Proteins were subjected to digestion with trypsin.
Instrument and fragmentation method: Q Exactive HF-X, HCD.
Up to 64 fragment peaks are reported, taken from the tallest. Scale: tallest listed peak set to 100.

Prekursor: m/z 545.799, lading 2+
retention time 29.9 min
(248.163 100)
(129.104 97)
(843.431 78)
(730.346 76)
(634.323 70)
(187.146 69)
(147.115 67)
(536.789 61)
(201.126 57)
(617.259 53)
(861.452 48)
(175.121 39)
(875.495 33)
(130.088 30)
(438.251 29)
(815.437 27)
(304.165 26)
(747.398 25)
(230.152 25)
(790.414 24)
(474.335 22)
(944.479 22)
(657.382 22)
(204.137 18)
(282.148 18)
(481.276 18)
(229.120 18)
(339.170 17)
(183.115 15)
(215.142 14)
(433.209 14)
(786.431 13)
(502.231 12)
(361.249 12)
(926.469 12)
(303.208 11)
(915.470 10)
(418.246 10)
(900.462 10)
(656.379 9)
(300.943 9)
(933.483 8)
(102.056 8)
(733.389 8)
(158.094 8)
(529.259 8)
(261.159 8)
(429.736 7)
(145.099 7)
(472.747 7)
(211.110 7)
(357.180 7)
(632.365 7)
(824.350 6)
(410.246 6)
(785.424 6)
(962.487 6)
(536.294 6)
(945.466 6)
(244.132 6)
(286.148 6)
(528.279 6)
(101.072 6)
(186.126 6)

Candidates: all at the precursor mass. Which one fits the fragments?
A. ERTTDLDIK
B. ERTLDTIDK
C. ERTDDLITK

It's C: ERTDDLITK. The number of matched b and y ions is 5 for A, 5 for B and 11 for C.

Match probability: 99%
Ion assignments: y1+ +K (147.115), y2+ +T (248.163), y3+ +I (361.249), y4+ +L (474.335), y8++ (481.276), b4+ (502.231), b5+ +D (617.259), b6+ +L (730.346), b7+ +I (843.431), b8+ +T (944.479), b8++ (472.747), y1-H2O+ (129.104), y1-NH3+ (130.088), y2-H2O+ (230.152), b8-H2O+ (926.469), a1+ (102.056), a7+ (815.437), precursor-H2O++ (536.789), internal DL-CO (201.126), internal DL (229.120)
Another precursor seems to contribute: TIKDTVEVGK [z=2] - y2+ (204.137), b2+ (215.142), y3+ (303.208), y6+ (632.365), y7+ (747.398), y8+ (875.495)